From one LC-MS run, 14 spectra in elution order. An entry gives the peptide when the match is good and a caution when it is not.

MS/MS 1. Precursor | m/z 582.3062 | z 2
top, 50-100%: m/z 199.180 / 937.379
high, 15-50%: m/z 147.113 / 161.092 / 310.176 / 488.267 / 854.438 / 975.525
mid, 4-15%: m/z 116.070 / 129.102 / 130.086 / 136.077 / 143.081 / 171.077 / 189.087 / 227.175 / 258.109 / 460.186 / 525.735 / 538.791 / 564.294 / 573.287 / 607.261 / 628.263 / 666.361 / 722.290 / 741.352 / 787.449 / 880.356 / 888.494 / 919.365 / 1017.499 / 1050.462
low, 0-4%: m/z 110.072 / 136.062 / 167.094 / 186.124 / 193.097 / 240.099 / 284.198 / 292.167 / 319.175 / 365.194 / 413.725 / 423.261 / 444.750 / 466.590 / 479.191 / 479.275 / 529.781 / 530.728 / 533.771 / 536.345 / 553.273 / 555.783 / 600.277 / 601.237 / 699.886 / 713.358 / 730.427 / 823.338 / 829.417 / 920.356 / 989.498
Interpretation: STSTGH(cam)LIYK
Match confidence: 90%
Chemical formula: C51H82N14O17 | Bond coverage: 9 of 9 | Observed mass: 1162.598 Da | Residues the ladder does not order: none
Assignments: int(LI-CO) at 199.180, y8 at 975.525, y8^2 at 488.267, y1 at 147.113, y2 at 310.176, a2 at 161.092, b8 at 854.438, b2 at 189.087, y1-H2O at 129.102, int(LI) at 227.175, y6 at 787.449, b7 at 741.352, y7 at 888.494, y9^2 at 538.791, y1-NH3 at 130.086, Imm-Y at 136.077, b2-H2O at 171.077, b9 at 1017.499, b3-H2O at 258.109, b6 at 628.263, y7^2 at 444.750, y3 at 423.261, y5 at 730.427, y4 at 536.345, a6 at 600.277, y2-H2O at 292.167, Imm-H at 110.072, a7 at 713.358, int(GH(cam)L) at 365.194, y9-H2O^2 at 529.781

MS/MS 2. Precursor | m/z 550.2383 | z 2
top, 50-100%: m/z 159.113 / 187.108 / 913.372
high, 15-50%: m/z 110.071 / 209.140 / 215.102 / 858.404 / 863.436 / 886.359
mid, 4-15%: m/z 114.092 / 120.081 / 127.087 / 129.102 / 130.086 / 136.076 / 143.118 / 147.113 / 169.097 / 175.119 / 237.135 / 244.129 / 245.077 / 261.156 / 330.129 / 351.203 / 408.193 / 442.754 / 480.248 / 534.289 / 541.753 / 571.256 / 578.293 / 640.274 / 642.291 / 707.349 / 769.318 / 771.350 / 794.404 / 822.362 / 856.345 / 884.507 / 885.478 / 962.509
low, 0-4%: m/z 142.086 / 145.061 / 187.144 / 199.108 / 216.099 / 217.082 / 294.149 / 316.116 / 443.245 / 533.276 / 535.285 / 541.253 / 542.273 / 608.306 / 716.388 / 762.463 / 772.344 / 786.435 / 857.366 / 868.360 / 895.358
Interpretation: SVGSEC(cam)EGFK
Match confidence: 99%
Chemical formula: C45H70N12O18S | Bond coverage: 7 of 9 | Observed mass: 1098.462 Da | Residues the ladder does not order: S1-V2, G8-F9
Assignments: b2 at 187.108, a2 at 159.113, y8 at 913.372, y1-H2O at 129.102, y1 at 147.113, b3 at 244.129, y4 at 480.248, y5 at 640.274, y3 at 351.203, y7 at 856.345, y6 at 769.318, y1-NH3 at 130.086, Imm-F at 120.081, b2-H2O at 169.097, y8-H2O at 895.358, int(GS) at 145.061, int(SE) at 217.082

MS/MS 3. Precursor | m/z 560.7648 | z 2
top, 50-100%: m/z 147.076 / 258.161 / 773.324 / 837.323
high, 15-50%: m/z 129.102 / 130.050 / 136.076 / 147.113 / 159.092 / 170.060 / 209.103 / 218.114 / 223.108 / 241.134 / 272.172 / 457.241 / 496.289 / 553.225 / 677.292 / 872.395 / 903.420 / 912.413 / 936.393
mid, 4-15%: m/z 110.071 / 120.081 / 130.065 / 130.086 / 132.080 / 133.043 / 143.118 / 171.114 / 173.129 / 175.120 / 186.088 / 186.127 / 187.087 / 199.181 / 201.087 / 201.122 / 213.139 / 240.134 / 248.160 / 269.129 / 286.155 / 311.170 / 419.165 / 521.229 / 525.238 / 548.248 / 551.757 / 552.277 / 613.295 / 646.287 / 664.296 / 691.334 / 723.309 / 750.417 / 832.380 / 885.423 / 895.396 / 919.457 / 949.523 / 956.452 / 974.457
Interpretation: GDKDFTPAAAQ
Match confidence: 65%
Observed mass: 1119.515 Da
Assignments: y1 at 147.076, y2 at 218.114, y1-NH3 at 130.050, y5 at 457.241, b9 at 903.420, b6 at 664.296, y2-NH3 at 201.087, b8 at 832.380, b10 at 974.457, b6-H2O at 646.287, precursor-H2O^2 at 551.757, int(PAA) at 240.134, int(PAAA) at 311.170, Imm-F at 120.081, b10-H2O at 956.452

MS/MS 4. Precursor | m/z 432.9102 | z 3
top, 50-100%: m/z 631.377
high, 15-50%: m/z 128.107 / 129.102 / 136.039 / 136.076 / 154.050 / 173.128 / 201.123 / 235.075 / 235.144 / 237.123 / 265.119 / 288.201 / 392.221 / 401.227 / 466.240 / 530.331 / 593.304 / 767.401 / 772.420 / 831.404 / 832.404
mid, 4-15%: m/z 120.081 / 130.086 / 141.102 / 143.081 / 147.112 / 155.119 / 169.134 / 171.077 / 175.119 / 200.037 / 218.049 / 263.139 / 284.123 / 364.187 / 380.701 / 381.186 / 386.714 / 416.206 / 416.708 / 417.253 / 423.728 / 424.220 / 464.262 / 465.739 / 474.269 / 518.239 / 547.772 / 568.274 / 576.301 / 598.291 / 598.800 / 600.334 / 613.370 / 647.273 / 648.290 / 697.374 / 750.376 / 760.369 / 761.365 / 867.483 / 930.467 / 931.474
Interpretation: PADLKPVDVTNK
Match confidence: 70%
Observed mass: 1295.709 Da
Assignments: y1-H2O at 129.102, y7 at 772.420, b3 at 284.123, y1 at 147.112, a2 at 141.102, y5 at 576.301, y11^2 at 600.334, y7^2 at 386.714, y1-NH3 at 130.086

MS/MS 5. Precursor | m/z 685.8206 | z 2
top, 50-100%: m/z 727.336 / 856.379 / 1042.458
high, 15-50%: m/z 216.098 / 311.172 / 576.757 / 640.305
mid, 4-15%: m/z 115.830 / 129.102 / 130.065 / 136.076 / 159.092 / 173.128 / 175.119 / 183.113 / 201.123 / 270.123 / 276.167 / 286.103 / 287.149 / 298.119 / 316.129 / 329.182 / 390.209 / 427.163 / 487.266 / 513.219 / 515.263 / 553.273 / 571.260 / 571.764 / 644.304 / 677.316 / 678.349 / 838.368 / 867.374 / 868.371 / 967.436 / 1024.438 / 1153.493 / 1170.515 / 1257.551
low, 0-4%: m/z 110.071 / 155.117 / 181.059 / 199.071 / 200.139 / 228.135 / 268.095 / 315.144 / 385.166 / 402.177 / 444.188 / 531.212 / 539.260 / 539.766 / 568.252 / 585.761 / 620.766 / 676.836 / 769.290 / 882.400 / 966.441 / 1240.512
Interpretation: LSQWESSYNTR
Match confidence: 99%
Chemical formula: C59H87N17O21 | Bond coverage: 10 of 10 | Observed mass: 1369.627 Da | Residues the ladder does not order: none
Assignments: y8 at 1042.458, y6 at 727.336, y7 at 856.379, y9-H2O^2 at 576.757, y5 at 640.305, b3-H2O at 311.172, int(SQ) at 216.098, y4 at 553.273, y10 at 1257.551, b3 at 329.182, y9 at 1170.515, y9-NH3 at 1153.493, y1 at 175.119, a2 at 173.128, b2 at 201.123, y3 at 390.209, int(WE-H2O) at 298.119, b4 at 515.263, y7-H2O at 838.368, Imm-W at 159.092, int(QW-CO) at 287.149, Imm-Y at 136.076, b2-H2O at 183.113, y2 at 276.167, int(WE) at 316.129, y8-NH3^2 at 513.219, b5 at 644.304, a4 at 487.266, int(SQW) at 402.177, int(QW) at 315.144, y10-NH3^2 at 620.766, y9^2 at 585.761, int(QWE) at 444.188, y10-NH3 at 1240.512

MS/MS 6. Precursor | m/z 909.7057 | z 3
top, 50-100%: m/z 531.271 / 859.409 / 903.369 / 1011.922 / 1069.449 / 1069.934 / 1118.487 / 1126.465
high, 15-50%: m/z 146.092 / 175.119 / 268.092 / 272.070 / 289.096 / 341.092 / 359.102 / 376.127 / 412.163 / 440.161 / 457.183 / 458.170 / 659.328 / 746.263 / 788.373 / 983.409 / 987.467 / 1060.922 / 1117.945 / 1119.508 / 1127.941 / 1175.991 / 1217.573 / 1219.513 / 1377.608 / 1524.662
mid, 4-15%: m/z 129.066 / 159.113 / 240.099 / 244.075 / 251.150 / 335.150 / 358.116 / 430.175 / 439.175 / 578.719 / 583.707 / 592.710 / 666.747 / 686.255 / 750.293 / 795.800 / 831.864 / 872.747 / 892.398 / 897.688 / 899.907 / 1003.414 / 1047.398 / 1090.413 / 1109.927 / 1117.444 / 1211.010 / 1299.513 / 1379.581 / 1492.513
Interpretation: QC(cam)SVNN(deam)GGC(cam)SHFC(cam)VMQAEQPVC(cam)R picked at isotope +1
Match confidence: 90%
Chemical formula: C107H168N36O38S5 | Bond coverage: 17 of 22 | Observed mass: 2726.095 Da (M+1 peak) | Residues the ladder does not order: G8-H11, V14-M15, P20-V21
Assignments: y4 at 531.271, precursor-H2O^3 at 903.369, y19^2 at 1126.465, y17^2 at 1011.922, y18^2 at 1069.449, y7 at 859.409, y21^2 at 1219.513, y6 at 788.373, y8 at 987.467, y5 at 659.328, b2 at 289.096, b3-NH3 at 359.102, b2-NH3 at 272.070, y19-NH3^2 at 1117.945, y11 at 1377.608, y12 at 1524.662, y1 at 175.119, b13-H2O^2 at 746.263, y10 at 1217.573, y16^2 at 983.409, y20^2 at 1175.991, b3 at 376.127, b4-NH3 at 458.170, b4-H2O at 457.183, y18-NH3^2 at 1060.922, y19-H2O^2 at 1117.444, b14-H2O^2 at 795.800, b11-H2O^2 at 592.710, b12-NH3^2 at 666.747, y2 at 335.150, b6-H2O at 686.255, y17-NH3^2 at 1003.414, b13-NH3 at 1492.513, b3-H2O at 358.116, y22^2 at 1299.513

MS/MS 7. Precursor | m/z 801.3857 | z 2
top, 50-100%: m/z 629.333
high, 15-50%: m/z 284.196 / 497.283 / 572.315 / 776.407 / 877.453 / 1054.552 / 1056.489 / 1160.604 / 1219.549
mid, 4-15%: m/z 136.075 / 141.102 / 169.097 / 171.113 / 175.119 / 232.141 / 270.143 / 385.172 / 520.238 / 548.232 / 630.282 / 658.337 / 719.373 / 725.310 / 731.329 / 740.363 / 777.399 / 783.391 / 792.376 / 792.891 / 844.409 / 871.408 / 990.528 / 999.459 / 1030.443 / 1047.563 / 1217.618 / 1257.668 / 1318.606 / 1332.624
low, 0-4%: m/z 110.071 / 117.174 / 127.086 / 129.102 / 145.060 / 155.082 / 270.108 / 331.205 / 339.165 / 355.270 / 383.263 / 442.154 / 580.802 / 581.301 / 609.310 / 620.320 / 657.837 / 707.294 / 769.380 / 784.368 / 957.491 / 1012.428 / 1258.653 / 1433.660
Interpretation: PATDYPLITPNEDR
Match confidence: 90%
Chemical formula: C70H108N18O25 | Bond coverage: 9 of 13 | Observed mass: 1600.757 Da | Residues the ladder does not order: P1-A2, P10-D13
Assignments: y9 at 1054.552, b4 at 385.172, y6 at 731.329, a5 at 520.238, b5 at 548.232, precursor-H2O^2 at 792.376, y1 at 175.119, b2 at 169.097, y10 at 1217.618, y5 at 630.282, y7 at 844.409, b7-H2O at 740.363, Imm-Y at 136.075, a2 at 141.102, b3 at 270.143, y11 at 1332.624, y8 at 957.491, y10^2 at 609.310

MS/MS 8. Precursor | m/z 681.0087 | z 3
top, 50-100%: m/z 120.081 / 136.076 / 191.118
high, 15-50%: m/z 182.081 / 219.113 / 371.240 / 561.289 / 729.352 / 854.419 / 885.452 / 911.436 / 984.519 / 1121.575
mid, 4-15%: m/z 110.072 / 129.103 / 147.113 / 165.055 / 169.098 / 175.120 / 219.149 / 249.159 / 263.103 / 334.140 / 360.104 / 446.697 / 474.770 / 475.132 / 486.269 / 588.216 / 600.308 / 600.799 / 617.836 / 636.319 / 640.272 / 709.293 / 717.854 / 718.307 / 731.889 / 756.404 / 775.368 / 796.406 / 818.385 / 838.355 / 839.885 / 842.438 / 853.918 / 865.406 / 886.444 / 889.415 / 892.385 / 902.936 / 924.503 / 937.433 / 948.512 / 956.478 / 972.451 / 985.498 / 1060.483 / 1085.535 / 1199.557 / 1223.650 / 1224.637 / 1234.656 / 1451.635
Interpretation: YLEQHFPGLNIENRPDV
Match confidence: 90%
Chemical formula: C92H137N25O28 | Bond coverage: 7 of 16 | Observed mass: 2040.004 Da | Residues the ladder does not order: Y1-F6, P7-G8, R14-V17
Assignments: Imm-F at 120.081, Imm-Y at 136.076, y6 at 729.352, a2 at 249.159, y5 at 600.308, Imm-H at 110.072, y8 at 956.478, y7 at 842.438, y11 at 1223.650, b6 at 818.385, b8 at 972.451, b9 at 1085.535, y4 at 486.269

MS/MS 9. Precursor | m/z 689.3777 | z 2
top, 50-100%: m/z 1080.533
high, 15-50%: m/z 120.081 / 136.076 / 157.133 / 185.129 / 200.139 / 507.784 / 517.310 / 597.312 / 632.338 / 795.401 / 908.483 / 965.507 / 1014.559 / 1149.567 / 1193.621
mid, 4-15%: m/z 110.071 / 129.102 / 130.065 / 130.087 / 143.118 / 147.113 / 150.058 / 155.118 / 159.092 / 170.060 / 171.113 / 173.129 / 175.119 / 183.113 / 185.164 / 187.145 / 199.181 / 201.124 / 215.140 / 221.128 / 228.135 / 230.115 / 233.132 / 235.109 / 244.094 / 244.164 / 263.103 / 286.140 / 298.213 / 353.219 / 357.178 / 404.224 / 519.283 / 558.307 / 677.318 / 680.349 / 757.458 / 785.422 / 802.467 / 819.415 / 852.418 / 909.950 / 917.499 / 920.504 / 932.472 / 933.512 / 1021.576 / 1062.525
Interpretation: ALLN(deam)GLYDLQTR
Match confidence: 90%
Chemical formula: C61H100N16O20 | Bond coverage: 9 of 11 | Observed mass: 1376.741 Da | Residues the ladder does not order: A1-L2, Q10-T11
Assignments: y9 at 1080.533, b2 at 185.129, a2 at 157.133, y6 at 795.401, Imm-Y at 136.076, y10^2 at 597.312, y10 at 1193.621, y8 at 965.507, y5 at 632.338, y4 at 517.310, y7 at 908.483, y1 at 175.119, int(LN(deam)G) at 286.140, y9-H2O at 1062.525, int(GL-CO) at 143.118, int(DLQ) at 357.178, int(GL) at 171.113, b3 at 298.213, y3 at 404.224, int(QT) at 230.115

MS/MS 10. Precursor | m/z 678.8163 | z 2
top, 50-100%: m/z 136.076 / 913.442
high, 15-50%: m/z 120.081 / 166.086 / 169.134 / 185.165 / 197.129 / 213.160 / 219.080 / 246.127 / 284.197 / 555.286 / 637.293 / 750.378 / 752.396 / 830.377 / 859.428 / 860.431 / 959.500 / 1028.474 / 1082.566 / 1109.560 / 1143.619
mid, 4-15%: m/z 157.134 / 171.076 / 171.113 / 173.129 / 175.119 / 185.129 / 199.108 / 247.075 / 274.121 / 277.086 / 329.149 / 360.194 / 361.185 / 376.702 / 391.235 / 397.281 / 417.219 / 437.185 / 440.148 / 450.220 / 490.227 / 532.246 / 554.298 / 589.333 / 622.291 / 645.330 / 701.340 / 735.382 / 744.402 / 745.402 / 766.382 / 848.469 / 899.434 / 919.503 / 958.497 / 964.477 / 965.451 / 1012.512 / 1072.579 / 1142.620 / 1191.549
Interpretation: DMPVYLFEGER picked at isotope +1
Match confidence: 90%
Chemical formula: C61H90N14O19S | Bond coverage: 8 of 10 | Observed mass: 1355.618 Da (M+1 peak) | Residues the ladder does not order: D1-M2, G9-E10
Assignments: Imm-Y at 136.076, y7 at 913.442, y9 at 1109.560, Imm-F at 120.081, y9^2 at 555.286, y5 at 637.293, y6 at 750.378, a2 at 219.080, y8 at 1012.512, int(PVY) at 360.194, y3 at 361.185, y1 at 175.119, b2 at 247.075, y4 at 490.227, b6-H2O at 701.340

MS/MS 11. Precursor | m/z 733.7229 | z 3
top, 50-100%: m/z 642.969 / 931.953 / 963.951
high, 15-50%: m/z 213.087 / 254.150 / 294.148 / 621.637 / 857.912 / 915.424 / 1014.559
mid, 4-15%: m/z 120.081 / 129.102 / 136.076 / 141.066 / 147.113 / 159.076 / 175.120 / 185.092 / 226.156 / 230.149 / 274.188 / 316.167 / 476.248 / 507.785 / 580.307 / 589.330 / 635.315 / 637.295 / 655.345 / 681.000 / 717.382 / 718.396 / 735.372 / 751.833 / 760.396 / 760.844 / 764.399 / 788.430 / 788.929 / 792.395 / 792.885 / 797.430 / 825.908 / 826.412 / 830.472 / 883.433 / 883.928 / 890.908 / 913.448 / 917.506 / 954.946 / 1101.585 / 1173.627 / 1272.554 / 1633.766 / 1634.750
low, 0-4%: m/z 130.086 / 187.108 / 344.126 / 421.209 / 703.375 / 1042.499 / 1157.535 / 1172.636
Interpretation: VSFSPSPPNLASPSIQISDVR picked at isotope +1
Match confidence: 99%
Chemical formula: C97H156N26O32 | Bond coverage: 14 of 20 | Observed mass: 2198.147 Da (M+1 peak) | Residues the ladder does not order: V1-S2, F3-S4, P5-S6, P7-N9, S18-D19
Assignments: y9 at 1014.559, y2 at 274.188, y15^2 at 797.430, y9^2 at 507.785, y10 at 1101.585, Imm-F at 120.081, y6 at 717.382, b9 at 913.448, y5 at 589.330, b3-H2O at 316.167, y15-NH3^2 at 788.929, y8 at 917.506, y15-H2O^2 at 788.430, y1 at 175.120, y4 at 476.248, y7 at 830.472, int(PPNLAS) at 580.307, b4 at 421.209, b2 at 187.108, y11 at 1172.636

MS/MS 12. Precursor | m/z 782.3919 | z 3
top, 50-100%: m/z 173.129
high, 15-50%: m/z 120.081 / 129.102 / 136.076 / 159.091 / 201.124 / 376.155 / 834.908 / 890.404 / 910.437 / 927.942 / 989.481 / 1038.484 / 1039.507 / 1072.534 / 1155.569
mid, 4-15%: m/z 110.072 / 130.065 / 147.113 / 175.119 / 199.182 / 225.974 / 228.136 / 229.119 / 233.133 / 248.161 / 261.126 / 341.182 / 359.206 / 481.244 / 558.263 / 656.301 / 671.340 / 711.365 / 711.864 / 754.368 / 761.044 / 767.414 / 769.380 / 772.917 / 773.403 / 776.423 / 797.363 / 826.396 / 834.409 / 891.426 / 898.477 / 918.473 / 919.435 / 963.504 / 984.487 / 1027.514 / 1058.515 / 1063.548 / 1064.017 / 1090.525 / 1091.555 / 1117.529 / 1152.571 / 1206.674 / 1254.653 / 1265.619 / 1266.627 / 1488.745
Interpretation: TVPDKWESFVQENLLM(ox)YTK picked at isotope +1
Match confidence: 99%
Chemical formula: C107H162N24O33S | Bond coverage: 10 of 18 | Observed mass: 2344.154 Da (M+1 peak) | Residues the ladder does not order: T1-V2, P3-E7, S8-F9, N13-L14, M16-Y17
Assignments: a2 at 173.129, b2 at 201.124, Imm-F at 120.081, y17^2 at 1072.534, y1-H2O at 129.102, Imm-Y at 136.076, Imm-W at 159.091, y9 at 1155.569, y8 at 1027.514, y5 at 671.340, y7 at 898.477, y1 at 147.113, y4 at 558.263, y17-NH3^2 at 1064.017, int(PDKWE) at 656.301, int(LM(ox)-CO) at 233.133, int(LM(ox)) at 261.126, int(PDK) at 341.182, y12 at 1488.745, y2 at 248.161, int(VQ) at 228.136, b9 at 1090.525, y10 at 1254.653, y6-NH3 at 767.414

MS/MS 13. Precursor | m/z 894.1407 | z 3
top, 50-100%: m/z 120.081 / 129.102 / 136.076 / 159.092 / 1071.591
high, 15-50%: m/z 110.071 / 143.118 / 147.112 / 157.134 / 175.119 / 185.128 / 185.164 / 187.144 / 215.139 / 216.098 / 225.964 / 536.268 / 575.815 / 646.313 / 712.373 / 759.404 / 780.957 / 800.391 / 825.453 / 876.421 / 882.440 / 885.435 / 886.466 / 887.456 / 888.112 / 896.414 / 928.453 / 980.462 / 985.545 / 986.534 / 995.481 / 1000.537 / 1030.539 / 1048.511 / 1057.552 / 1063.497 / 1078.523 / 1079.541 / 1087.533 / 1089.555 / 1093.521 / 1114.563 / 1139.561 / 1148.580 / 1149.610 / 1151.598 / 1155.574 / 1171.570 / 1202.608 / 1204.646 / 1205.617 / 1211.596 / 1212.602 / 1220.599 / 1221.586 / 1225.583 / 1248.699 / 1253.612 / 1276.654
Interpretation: RVPPFDLPVELTNSGAVQIEVEGGR picked at isotope +1
Match confidence: 75%
Other contenders: RVPPFDLPVELTN(deam)SGAVQIEVEGGR (10%)
Observed mass: 2679.400 Da (M+1 peak)
Assignments (first sequence): b2-NH3^2 at 120.081, y1 at 175.119, y8 at 887.456, y22-NH3^2 at 1155.574, y11 at 1114.563, y9 at 986.534, y23^2 at 1212.602, y10 at 1057.552, b7 at 825.453, b6 at 712.373, y6 at 646.313, y7 at 759.404, int(SGA) at 216.098, b10^2 at 575.815

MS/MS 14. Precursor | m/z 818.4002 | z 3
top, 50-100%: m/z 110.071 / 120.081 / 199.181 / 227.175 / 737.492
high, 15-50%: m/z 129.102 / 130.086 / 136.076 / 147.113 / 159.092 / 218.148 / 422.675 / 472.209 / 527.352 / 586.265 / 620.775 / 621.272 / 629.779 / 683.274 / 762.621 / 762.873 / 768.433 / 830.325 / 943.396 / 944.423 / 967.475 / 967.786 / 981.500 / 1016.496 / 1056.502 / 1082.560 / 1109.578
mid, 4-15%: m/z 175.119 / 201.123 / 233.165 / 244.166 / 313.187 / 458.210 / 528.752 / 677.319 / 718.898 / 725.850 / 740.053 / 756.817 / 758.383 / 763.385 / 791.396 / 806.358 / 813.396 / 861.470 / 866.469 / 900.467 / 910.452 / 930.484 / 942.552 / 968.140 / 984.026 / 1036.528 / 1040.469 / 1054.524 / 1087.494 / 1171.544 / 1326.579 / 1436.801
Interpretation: NYHYHEVIDSITDTMVQIFK
Match confidence: 90%
Chemical formula: C111H165N27O34S | Bond coverage: 9 of 19 | Observed mass: 2452.179 Da | Residues the ladder does not order: N1-E6, T14-F19
Assignments: Imm-H at 110.071, Imm-F at 120.081, y9 at 1082.560, y1 at 147.113, Imm-Y at 136.076, y1-H2O at 129.102, b10-NH3^2 at 621.272, b10-H2O^2 at 620.775, y8 at 981.500, b7^2 at 472.209, b7 at 943.396, b9^2 at 586.265, b10^2 at 629.779, y1-NH3 at 130.086, b8 at 1056.502, b6^2 at 422.675, y7 at 866.469, b8^2 at 528.752, b11-H2O^2 at 677.319

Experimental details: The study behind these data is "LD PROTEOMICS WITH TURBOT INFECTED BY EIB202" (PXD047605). The sample was taken from Scophthalmus maximus. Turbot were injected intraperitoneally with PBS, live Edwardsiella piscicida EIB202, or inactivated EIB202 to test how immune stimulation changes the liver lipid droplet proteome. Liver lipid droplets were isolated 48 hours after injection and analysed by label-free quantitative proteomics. Sample conditions: material: liver lipid droplets; time: 48 hours post-injection; treatment: PBS injection (control). Digestion enzyme: trypsin. Fragmentation by HCD; spectra measured on Q Exactive HF.